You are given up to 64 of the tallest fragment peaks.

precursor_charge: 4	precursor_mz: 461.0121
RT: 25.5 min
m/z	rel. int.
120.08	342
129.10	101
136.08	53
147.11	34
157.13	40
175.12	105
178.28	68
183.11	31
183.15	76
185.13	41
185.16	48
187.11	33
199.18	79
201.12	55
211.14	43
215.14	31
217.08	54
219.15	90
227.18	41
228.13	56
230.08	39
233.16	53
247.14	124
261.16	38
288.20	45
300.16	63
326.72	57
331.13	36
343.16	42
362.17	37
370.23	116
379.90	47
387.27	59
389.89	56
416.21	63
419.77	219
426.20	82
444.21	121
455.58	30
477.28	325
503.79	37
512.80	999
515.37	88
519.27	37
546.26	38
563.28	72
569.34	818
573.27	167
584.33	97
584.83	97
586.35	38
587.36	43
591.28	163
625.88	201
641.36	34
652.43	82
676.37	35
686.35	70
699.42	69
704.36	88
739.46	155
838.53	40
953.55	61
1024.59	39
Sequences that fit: {"TDGGLFLLADVSHKVIR": 0.99}
Mods: none | Formula: C83H137N23O24 | Precursor error: -0.8 ppm | Matched intensity: 81% | Cleavages seen: 14 of 16 | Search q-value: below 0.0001 | Protein: Piwi-like protein 2 (Piwil2, Q8CDG1) | Protein positions: 368-384 | Order not shown by the fragments: T1-D2
Matched peaks: {"175.12": "y1", "288.20": "y2", "387.27": "y3", "515.37": "y4", "652.43": "y5", "326.72": "y5^2", "739.46": "y6", "370.23": "y6^2", "838.53": "y7", "419.77": "y7^2", "953.55": "y8", "477.28": "y8^2", "1024.59": "y9", "512.80": "y9^2", "569.34": "y10^2", "379.90": "y10^3", "625.88": "y11^2", "699.42": "y12^2", "217.08": "b2", "331.13": "b4", "444.21": "b5", "591.28": "b6", "704.36": "b7", "503.79": "y9-H2O^2", "426.20": "b5-H2O", "573.27": "b6-H2O", "686.35": "b7-H2O", "416.21": "a5", "563.28": "a6", "676.37": "a7", "157.13": "LA-CO internal", "185.13": "LA internal", "187.11": "VS internal", "199.18": "LL-CO internal", "227.18": "LL internal", "228.13": "GGL internal", "230.08": "DGG internal", "233.16": "LF-CO internal", "261.16": "LF internal", "300.16": "LAD internal", "343.16": "DGGL internal", "120.08": "F immonium"}

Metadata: Taxonomy: Mus musculus. Sample conditions: material: chromatoid body from testis; genotype: control (Smg6 floxed, Ngn3-Cre negative); extract: DDX4 immunoprecipitation (chromatoid body isolation). Enzymatic digestion was performed using trypsin. How were the spectra acquired? On LTQ Orbitrap Elite, using HCD.